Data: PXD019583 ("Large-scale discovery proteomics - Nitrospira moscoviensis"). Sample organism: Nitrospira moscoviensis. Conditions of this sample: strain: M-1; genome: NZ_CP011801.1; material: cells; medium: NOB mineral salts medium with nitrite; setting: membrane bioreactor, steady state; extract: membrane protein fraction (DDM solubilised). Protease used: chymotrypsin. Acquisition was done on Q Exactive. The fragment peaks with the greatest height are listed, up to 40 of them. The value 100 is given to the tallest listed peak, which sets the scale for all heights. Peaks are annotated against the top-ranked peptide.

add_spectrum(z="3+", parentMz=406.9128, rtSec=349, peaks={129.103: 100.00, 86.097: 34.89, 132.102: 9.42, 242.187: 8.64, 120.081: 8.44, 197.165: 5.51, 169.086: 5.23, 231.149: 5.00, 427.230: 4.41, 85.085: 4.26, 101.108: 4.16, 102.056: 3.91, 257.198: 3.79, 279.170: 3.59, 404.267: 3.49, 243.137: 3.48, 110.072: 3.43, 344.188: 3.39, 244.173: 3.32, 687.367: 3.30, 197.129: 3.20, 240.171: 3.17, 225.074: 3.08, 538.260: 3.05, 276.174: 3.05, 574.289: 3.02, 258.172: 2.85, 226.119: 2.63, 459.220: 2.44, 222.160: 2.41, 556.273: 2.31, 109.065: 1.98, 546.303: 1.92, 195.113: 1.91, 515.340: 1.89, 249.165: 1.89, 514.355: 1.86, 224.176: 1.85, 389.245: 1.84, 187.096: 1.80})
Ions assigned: 129.103 = b(2)^2+, 86.097 = immonium L/I, 132.102 = y(1), 120.081 = immonium F, 427.230 = PSNK internal, 101.108 = a(1), 102.056 = immonium E, 257.198 = b(2), 404.267 = KKF internal, 243.137 = y(2)-18, 344.188 = y(6)^2+, 687.367 = y(6), 240.171 = b(2)-17, 276.174 = KF internal, 258.172 = b(4)-17^2+, 459.220 = SNKE internal, 556.273 = PSNKE internal, 515.340 = b(4)-17, 514.355 = b(4)-18, 389.245 = y(3)
Top hit: KKKFPSNKEL - 0.90
Mods: none
Chemical formula: C56H95N15O15
Calculated monoisotopic mass: 1217.7132 Da
Precursor mass error: +2.8 ppm
Bond coverage: 4 of 9
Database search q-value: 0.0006
Source protein: Putative Outer membrane protein, OmpA/MotB family (NITMOv2_0198, A0A0K2G6R5)
Organism: Nitrospira moscoviensis
Neutral mass: 1217.717 Da
Stretches of unproven order: K3-F4, P5-N7, K8-E9